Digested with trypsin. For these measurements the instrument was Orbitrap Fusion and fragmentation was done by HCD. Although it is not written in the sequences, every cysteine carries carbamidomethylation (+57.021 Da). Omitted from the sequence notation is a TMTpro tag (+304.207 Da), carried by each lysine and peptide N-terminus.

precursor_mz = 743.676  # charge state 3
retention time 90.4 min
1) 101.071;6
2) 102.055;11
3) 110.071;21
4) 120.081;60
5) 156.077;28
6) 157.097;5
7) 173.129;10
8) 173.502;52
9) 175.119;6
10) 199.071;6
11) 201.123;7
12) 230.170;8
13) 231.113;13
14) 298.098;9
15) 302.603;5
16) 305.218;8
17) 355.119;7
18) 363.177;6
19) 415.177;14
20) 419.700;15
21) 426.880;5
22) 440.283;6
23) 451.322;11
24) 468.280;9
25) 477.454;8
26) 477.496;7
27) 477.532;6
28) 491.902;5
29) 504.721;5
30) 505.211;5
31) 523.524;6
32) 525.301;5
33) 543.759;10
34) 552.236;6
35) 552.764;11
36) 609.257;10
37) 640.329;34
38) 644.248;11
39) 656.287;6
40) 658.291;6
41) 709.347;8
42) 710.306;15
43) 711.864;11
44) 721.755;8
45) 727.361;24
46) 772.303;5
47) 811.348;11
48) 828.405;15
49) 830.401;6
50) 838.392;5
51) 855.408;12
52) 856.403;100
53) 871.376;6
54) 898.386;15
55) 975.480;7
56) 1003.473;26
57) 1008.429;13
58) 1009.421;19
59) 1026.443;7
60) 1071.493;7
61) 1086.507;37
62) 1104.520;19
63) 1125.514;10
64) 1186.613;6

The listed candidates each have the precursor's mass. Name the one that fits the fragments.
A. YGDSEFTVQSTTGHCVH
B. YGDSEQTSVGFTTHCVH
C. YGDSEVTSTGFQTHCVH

A fits best. How many b and y ions match? 16 for A, 8 for B and 8 for C.

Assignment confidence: 0.99
Matched peaks: 156.077 = y(1)+, 415.177 = y(3)+, 552.236 = y(4)+, 609.257 = y(5)+, 710.306 = y(6)+, 811.348 = y(7)+, 898.386 = y(8)+, 1026.443 = y(9)+, 1125.514 = y(10)+, 468.280 = b(1)+, 525.301 = b(2)+, 640.329 = b(3)+, 727.361 = b(4)+, 856.403 = b(5)+, 1003.473 = b(6)+, 1104.520 = b(7)+, 1008.429 = y(9)-H2O+, 1009.421 = y(9)-NH3+, 504.721 = y(9)-H2O++, 505.211 = y(9)-NH3++, 709.347 = b(4)-H2O+, 838.392 = b(5)-H2O+, 1086.507 = b(7)-H2O+, 440.283 = a(1)+, 828.405 = a(5)+, 975.480 = a(6)+, 173.129 = internal TV-CO, 201.123 = internal TV, 298.098 = internal HC, 355.119 = internal GHC, 101.071 = Imm-Q, 102.055 = Imm-E, 110.071 = Imm-H, 120.081 = Imm-F, 305.218 = tag ion